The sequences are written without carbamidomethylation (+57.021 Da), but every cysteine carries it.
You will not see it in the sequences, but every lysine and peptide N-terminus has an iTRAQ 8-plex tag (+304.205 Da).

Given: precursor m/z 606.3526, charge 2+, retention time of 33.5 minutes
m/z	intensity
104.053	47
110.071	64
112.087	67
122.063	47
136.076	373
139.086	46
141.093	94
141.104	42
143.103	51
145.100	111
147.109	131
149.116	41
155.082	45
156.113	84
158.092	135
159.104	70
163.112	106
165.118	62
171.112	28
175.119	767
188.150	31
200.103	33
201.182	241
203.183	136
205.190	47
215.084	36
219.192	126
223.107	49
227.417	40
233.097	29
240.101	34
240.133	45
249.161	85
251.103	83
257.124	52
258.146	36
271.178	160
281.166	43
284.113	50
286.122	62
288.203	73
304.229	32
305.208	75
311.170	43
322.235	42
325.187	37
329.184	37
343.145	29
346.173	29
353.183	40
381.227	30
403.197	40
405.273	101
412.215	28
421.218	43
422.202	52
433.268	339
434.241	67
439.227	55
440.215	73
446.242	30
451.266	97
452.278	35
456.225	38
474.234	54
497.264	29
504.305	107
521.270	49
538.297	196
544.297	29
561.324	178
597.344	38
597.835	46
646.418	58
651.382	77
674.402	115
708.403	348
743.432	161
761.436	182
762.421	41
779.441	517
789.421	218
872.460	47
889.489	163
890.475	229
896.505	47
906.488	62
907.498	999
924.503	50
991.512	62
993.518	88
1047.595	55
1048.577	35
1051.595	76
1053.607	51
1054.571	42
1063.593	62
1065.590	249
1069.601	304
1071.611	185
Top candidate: QAGLSYIR (confidence 99%)
Mods: only the fixed ones
Calculated monoisotopic mass: 1210.6977 Da
Error: -5.8 ppm
Matched intensity: 45%
Bonds covered: 7 of 7
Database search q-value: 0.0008
Protein: ATP synthase F1 subunit epsilon (ATP5F1E, A0A452FTG4)
Protein positions: 7-14
Organism: Capra hircus
Measured neutral mass: 1210.691 Da
Annotation: y1 at 175.119; y7 at 779.441; imm(Y) at 136.076; y6 at 708.403; b1 at 433.268; y4 at 538.297; b5 at 761.436; b3 at 561.324; b5-H2O at 743.432; y2-NH3 at 271.178; y1-NH3 at 158.092; b4 at 674.402; b2 at 504.305; a1 at 405.273; y3 at 451.266; SY internal at 251.103; y5 at 651.382; y2 at 288.203; imm(R-NH3) at 112.087; y3-NH3 at 434.241; b6-H2O at 906.488; a4 at 646.418; b6 at 924.503; y4-NH3 at 521.270; SY-CO internal at 223.107; parent-NH3(2+) at 597.835; GLS-H2O internal at 240.133; y7-NH3 at 762.421; parent-H2O(2+) at 597.344; AGLS internal at 329.184; GLS internal at 258.146; b3-NH3 at 544.297; GL internal at 171.112

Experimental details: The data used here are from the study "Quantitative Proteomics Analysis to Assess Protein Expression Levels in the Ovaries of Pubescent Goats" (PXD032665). Species: Capra hircus. Sample details: strain: Anhui white goat; material: ovary; itraq mix: prepubertal and pubertal ovaries. enzyme=trypsin. Acquired on Q Exactive HF.